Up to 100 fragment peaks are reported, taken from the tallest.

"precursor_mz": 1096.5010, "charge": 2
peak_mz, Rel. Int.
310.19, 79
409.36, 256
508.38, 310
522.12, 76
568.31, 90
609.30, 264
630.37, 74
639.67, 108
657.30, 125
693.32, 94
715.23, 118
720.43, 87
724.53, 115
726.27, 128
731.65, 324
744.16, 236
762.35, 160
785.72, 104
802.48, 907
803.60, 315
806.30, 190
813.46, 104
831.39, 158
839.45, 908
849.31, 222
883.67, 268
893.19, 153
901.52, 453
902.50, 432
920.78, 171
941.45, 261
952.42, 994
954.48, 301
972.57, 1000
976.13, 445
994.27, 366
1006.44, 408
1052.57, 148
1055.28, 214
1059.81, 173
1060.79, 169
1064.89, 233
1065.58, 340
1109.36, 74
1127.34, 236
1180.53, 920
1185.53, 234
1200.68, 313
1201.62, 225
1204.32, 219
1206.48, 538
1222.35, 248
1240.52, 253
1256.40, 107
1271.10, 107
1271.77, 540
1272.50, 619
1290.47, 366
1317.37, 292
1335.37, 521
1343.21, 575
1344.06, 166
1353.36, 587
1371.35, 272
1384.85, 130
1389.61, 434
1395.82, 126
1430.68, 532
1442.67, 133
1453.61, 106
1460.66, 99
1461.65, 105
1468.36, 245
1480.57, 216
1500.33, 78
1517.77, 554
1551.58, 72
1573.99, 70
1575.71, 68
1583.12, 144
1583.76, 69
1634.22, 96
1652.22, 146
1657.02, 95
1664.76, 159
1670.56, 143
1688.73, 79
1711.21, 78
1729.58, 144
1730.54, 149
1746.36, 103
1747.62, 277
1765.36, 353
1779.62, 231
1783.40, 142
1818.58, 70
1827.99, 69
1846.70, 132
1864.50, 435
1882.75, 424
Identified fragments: 310.19 y2 +YK, 409.36 y3 +V, 522.12 y4 +I, 609.30 y5 +S, 724.53 y6 +D, 839.45 y7 +D, 952.42 y8 +L, 1065.58 y9 +L, 1180.53 y10 +D, 1430.68 y12 +SY, 1517.77 y13 +S, 1664.76 y14 +M[Oxidation], 1779.62 y15 +D, 954.48 y16^2 +Q, 762.35 b6, 849.31 b7 +S, 1127.34 b9 +YD, 1240.52 b10 +L, 1353.36 b11 +L, 1468.36 b12 +D, 1583.76 b13 +D, 1670.56 b14 +S, 1882.75 b16 +IV, 657.30 b5-H2O, 744.16 b6-H2O, 831.39 b7-H2O, 994.27 b8-H2O, 1109.36 b9-H2O, 1222.35 b10-H2O
Best candidate: [Acetyl]-ELQDM[Oxidation]SSYDLLDDSIVYK (prob. 85%); else another sequence or form (prob. 15%)
Theoretical neutral mass: 2190.9878 Da
Protein match: DNA integrity scanning protein DisA (disA, P37573)

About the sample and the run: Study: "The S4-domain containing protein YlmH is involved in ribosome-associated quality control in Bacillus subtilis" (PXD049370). The biological source of the sample is Bacillus subtilis subsp. subtilis str. 168. The sample: strain: 168; material: cells; medium: LB; extract: anti-FLAG affinity pull-down, in-gel tryptic digest. Peptides were generated by digestion with trypsin. The mass spectrometer used for acquisition was Q Exactive Plus. Fragments were measured at unit resolution, so match them within 0.5 m/z.